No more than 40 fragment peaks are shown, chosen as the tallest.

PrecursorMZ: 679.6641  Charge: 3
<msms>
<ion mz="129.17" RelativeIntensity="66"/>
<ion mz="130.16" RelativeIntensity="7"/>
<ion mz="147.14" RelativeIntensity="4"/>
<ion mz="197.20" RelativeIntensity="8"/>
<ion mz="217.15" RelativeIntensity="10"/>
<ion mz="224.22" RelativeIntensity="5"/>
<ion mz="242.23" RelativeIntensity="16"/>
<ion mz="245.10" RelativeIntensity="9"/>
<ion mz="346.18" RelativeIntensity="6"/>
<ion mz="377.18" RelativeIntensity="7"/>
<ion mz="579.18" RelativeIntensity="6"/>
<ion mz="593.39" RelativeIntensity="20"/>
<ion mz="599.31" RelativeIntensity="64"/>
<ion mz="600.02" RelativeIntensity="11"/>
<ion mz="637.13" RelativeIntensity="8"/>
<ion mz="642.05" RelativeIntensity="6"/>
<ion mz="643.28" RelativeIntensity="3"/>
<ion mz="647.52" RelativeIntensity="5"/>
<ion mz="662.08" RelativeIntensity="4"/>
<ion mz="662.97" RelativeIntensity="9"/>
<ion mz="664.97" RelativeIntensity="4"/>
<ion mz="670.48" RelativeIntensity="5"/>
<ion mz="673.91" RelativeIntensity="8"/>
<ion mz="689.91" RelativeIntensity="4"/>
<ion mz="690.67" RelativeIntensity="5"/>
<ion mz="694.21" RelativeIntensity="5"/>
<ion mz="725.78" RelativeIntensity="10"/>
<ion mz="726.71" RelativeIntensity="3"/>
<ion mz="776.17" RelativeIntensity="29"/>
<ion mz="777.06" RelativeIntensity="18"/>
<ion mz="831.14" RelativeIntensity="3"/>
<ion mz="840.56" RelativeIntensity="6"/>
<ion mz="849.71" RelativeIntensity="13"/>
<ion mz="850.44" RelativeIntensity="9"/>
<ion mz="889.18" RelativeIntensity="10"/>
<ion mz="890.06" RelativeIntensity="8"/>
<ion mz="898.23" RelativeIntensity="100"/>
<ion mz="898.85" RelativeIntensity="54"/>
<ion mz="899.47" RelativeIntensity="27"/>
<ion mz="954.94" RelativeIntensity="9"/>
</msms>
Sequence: KLPFTAGAN[Deamidated]GEQKDSDTEK
Confidence in the match: likely, 75%
Runners-up: KLPFTAGANGEQ[Deamidated]KDSDTEK (long shot, 20%)
Too few site-determining ions to place the modification firmly.
Neutral mass: 2035.970 Da
Fragment matches (top candidate):
- 898.23: y17++
- 129.17: y1-H2O
- 599.31: y17+++ or b12-H2O++
- 776.17: y15++
- 593.39: y17-H2O+++
- 242.23: b2
- 849.71: y16++
- 725.78: y14++
- 954.94: y18++
- 673.91: parent-H2O+++
- 637.13: y18+++
- 377.18: y3
- 579.18: y5
- 694.21: y6
- 224.22: b2-H2O
- 147.14: y1
- 662.08: y12++
- 831.14: b16++

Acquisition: Enzyme used for proteolysis: trypsin. The technique used to fragment the peptides was HCD. Fragment tolerance: 0.5 m/z.